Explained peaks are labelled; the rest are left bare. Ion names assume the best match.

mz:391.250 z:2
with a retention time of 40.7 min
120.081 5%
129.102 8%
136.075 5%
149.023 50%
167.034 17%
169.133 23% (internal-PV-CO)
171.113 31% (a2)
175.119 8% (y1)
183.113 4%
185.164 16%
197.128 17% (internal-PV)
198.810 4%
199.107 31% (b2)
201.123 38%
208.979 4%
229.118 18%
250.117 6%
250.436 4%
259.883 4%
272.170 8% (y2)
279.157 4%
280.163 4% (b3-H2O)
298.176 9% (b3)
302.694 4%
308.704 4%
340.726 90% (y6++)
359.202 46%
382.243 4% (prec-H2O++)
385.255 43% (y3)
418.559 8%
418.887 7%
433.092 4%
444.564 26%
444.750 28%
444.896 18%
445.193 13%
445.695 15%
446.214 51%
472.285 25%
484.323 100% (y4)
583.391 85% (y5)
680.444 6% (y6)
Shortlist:
* TPVVLPR - 0.99
Chemical formula: C36H64N10O9 | Theoretical neutral mass: 780.4858 Da | Backbone bonds with an ion: 6 of 6 | Organism: Homo sapiens | Neutral mass: 780.485 Da | Stretches of unproven order: none

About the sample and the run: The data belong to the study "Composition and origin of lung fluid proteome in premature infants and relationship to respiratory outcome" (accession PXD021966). The sample was sourced from Homo sapiens. Sample conditions: material: tracheal aspirate; clinical group: intubated premature infant with lung injury. Proteolytic enzyme: trypsin. The peptide ions were fragmented by HCD; the mass spectrometer was Q Exactive.